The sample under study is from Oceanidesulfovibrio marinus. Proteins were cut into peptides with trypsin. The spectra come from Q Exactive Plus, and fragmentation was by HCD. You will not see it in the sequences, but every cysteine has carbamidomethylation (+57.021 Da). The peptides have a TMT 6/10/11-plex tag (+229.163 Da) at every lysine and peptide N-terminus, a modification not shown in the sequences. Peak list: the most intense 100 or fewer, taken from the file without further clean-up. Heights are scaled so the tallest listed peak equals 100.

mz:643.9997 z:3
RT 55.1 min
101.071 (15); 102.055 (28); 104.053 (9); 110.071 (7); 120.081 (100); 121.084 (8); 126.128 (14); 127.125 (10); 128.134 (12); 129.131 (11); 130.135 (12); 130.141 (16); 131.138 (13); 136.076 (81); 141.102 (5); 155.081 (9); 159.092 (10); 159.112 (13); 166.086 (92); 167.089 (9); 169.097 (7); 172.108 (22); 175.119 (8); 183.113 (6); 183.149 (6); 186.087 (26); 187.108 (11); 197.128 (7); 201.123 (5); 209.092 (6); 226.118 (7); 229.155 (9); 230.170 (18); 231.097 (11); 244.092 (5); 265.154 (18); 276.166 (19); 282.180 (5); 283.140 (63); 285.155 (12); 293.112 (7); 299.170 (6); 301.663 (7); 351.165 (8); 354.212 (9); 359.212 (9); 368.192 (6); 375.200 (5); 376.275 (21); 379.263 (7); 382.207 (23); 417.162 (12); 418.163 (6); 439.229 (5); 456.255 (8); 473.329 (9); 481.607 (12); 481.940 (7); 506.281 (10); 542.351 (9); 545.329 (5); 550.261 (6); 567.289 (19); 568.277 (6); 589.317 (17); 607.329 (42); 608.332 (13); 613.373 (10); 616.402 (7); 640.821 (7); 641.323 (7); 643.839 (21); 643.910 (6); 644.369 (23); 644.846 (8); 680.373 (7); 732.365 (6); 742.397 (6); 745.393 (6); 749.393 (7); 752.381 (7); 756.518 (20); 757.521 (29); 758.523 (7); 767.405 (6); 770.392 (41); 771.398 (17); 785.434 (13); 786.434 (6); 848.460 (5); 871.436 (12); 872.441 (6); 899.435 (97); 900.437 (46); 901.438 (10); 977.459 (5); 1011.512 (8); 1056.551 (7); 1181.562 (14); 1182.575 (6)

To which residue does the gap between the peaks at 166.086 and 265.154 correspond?
The spacing of 99.068 matches valine (V), whose residue mass is 99.068.

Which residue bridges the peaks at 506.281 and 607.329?
Observed 101.048, residue mass 101.048, matched to threonine (T).

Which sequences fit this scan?
EFTYEPGQVGQLSVF (almost certain)

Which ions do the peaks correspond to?
101.071 is immonium Q | 102.055 is immonium E | 120.081 is immonium F | 121.084 is immonium F isotope | 126.128 is tag reporter | 127.125 is tag reporter | 128.134 is tag reporter | 129.131 is tag reporter | 130.135 is tag reporter | 130.141 is tag reporter | 131.138 is tag reporter | 136.076 is immonium Y | 155.081 is int. PG | 159.112 is int. SV-CO | 166.086 is y_1+ | 167.089 is y_1+ isotope | 169.097 is int. SV-H2O | 183.113 is int. LS-H2O | 186.087 is int. GQ | 187.108 is int. SV | 201.123 is int. LS | 230.170 is cleaved tag | 265.154 is y_2+ | 283.140 is int. PGQ | 285.155 is int. GQV | 293.112 is int. YE | 299.170 is int. GQL | 359.212 is b_1+ | 382.207 is int. PGQV | 439.229 is int. PGQVG | 506.281 is b_2+ | 567.289 is int. PGQVGQ | 589.317 is b_3-H2O+ | 607.329 is b_3+ | 608.332 is b_3+ isotope | 742.397 is a_4+ | 752.381 is b_4-H2O+ | 770.392 is b_4+ | 771.398 is b_4+ isotope | 871.436 is a_5+ | 872.441 is a_5+ isotope | 899.435 is b_5+ | 900.437 is b_5+ isotope | 901.438 is b_5+ 2nd isotope | 1181.562 is b_8+ | 1182.575 is b_8+ isotope